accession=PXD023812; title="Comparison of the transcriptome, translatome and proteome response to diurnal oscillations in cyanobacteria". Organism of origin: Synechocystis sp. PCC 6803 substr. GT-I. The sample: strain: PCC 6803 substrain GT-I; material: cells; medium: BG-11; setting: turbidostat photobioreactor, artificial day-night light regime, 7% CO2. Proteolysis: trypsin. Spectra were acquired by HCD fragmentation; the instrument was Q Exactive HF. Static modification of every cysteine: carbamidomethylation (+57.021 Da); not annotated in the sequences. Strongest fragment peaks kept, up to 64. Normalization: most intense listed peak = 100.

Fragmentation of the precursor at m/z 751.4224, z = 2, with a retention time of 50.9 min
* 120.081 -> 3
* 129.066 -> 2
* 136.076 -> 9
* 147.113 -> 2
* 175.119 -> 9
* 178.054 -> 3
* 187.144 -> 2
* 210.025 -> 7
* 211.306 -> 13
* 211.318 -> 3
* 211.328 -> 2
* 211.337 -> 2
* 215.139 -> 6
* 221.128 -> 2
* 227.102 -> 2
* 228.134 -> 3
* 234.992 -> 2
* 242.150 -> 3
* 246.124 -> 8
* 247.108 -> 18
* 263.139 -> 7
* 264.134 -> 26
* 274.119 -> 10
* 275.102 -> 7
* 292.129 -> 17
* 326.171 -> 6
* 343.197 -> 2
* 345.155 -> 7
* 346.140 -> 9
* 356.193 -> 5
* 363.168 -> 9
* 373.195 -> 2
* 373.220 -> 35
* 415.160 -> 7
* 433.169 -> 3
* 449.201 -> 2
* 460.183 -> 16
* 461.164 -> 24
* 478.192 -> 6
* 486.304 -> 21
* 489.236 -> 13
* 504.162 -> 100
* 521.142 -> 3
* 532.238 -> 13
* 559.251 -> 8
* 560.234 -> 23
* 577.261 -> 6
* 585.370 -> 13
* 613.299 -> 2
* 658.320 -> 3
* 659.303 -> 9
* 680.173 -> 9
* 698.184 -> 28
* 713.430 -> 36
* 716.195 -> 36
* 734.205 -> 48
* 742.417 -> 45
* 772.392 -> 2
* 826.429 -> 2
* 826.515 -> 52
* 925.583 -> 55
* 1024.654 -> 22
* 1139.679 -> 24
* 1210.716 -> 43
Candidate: QYADVVIQVLPTR (0.99)
Elemental formula: C68H112N18O20
Theoretical neutral mass: 1500.8300 Da
Matched intensity: 61%
Backbone bonds with an ion: 10 of 12
Identified fragments: 175.119 = y(1), 373.220 = y(3), 486.304 = y(4), 585.370 = y(5), 713.430 = y(6), 826.515 = y(7), 925.583 = y(8), 1024.654 = y(9), 1139.679 = y(10), 1210.716 = y(11), 292.129 = b(2), 363.168 = b(3), 478.192 = b(4), 577.261 = b(5), 356.193 = y(3)-NH3, 274.119 = b(2)-H2O, 275.102 = b(2)-NH3, 345.155 = b(3)-H2O, 346.140 = b(3)-NH3, 460.183 = b(4)-H2O, 461.164 = b(4)-NH3, 559.251 = b(5)-H2O, 560.234 = b(5)-NH3, 658.320 = b(6)-H2O, 659.303 = b(6)-NH3, 772.392 = b(7)-NH3, 264.134 = a(2), 742.417 = prec-H2O++, 228.134 = int(QV), 242.150 = int(IQ), 449.201 = int(YADV), 136.076 = immonium Y